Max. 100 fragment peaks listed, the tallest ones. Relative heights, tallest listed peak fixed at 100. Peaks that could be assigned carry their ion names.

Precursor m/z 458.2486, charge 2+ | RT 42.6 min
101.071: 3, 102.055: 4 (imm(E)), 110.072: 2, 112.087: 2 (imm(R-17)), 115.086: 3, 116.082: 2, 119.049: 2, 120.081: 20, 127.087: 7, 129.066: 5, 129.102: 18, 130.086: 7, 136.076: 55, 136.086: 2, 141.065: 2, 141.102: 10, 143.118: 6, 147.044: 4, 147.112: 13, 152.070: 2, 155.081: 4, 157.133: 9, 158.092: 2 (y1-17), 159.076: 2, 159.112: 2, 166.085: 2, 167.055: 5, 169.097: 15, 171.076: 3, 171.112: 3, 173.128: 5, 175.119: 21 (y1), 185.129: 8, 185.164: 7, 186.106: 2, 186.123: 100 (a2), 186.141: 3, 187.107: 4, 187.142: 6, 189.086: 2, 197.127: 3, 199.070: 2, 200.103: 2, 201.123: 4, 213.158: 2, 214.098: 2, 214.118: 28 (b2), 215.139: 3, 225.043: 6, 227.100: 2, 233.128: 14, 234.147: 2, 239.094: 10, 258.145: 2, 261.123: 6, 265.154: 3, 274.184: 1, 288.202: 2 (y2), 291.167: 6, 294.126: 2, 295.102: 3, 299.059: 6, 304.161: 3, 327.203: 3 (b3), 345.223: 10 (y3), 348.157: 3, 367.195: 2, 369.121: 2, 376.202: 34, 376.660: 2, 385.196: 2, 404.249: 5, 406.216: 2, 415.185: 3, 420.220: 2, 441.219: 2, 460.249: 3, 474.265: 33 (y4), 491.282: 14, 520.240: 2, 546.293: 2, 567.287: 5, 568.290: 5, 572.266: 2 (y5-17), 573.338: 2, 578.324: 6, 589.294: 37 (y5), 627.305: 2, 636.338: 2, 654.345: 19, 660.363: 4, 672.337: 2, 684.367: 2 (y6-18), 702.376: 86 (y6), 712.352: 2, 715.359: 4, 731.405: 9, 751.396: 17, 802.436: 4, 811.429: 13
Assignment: NVIDEGIR (secure)
Theoretical neutral mass: 914.4821 Da
Mass error: +0.5 ppm
Matched intensity: 40%
Bond coverage: 6 of 7
Order taken from the database: N1-V2
Likely co-fragmented peptide: YPYSLGSK (2+, m/z 457.73): y1 147.112, y2 234.147, b2 261.123, y3 291.167, y4 404.249, y5 491.282, y6 654.345, y7 751.396

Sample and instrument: Taxon: Marchantia polymorpha. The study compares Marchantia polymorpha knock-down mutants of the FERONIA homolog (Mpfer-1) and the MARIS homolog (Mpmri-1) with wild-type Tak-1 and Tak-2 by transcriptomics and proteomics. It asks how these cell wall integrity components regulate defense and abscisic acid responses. Sample details: run type: fraction series; material: thallus with rhizoids; pooled conditions: Tak-1, Tak-2, Mpfer-1, Mpmri-1; extract: strong cation exchange fractionation; fraction: SCX fraction 7. Proteins were subjected to digestion with trypsin. The mass spectrometer used was Q Exactive Plus, with HCD as the fragmentation method.